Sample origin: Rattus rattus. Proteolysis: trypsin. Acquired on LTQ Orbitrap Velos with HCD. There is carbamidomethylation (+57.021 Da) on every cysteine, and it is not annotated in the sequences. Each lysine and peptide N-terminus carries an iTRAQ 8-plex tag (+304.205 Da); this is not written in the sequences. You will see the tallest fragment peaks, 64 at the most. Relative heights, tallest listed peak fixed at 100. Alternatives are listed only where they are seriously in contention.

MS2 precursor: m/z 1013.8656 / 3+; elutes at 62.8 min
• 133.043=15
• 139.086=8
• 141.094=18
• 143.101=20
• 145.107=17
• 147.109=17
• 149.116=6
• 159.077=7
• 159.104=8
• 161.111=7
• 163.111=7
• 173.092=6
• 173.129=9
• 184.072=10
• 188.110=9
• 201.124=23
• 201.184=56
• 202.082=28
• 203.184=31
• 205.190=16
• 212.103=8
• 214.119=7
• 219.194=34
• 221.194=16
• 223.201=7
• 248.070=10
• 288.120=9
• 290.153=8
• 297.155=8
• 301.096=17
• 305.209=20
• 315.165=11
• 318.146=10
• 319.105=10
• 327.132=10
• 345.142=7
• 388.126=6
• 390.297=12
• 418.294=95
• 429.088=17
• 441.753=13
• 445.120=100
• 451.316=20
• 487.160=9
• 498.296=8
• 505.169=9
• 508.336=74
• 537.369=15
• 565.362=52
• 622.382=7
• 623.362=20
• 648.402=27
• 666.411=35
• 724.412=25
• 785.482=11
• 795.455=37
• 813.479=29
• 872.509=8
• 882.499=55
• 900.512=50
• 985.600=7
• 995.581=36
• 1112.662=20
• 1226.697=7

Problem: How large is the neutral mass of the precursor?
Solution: With 1.00728 as the proton mass, (m/z − 1.00728) × 3 = 3038.575 Da.

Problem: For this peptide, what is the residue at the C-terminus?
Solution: Lysine (K).

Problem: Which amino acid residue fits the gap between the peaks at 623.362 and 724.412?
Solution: The observed gap, 101.050, agrees with the residue mass of threonine (T), 101.048.

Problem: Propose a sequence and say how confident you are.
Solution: LFTFSLVNSCGTADINSLATDGK - high, 99%

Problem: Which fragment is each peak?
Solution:
m/z 133.043: immonium C(cam)
m/z 159.077: internal GT
m/z 173.092: internal TA
m/z 173.129: internal SL-CO
m/z 184.072: internal NS-H2O
m/z 201.124: internal SL
m/z 202.082: internal NS
m/z 214.119: internal VN
m/z 248.070: internal SC
m/z 288.120: internal TAD
m/z 297.155: internal INS-H2O
m/z 301.096: internal CGT-H2O
m/z 305.209: whole tag
m/z 315.165: internal INS
m/z 319.105: internal CGT
m/z 345.142: internal GTAD
m/z 390.297: a(1)
m/z 418.294: b(1)
m/z 451.316: y(1)
m/z 508.336: y(2)
m/z 537.369: a(2)
m/z 565.362: b(2)
m/z 623.362: y(3)
m/z 648.402: b(3)-H2O
m/z 666.411: b(3)
m/z 724.412: y(4)
m/z 785.482: a(4)
m/z 795.455: y(5)
m/z 813.479: b(4)
m/z 872.509: a(5)
m/z 882.499: b(5)-H2O
m/z 900.512: b(5)
m/z 1112.662: b(7)
m/z 1226.697: b(8)

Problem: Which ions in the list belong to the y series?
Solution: y1, y2, y3, y4 and y5.

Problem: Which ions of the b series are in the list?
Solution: b1, b2, b3, b4, b5, b7 and b8.

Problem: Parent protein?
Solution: Ubiquitin carboxyl-terminal hydrolase 4 (Usp4, B2GUZ1, Rattus norvegicus), residues 704 to 726 (other genes whose proteins hold it: 1).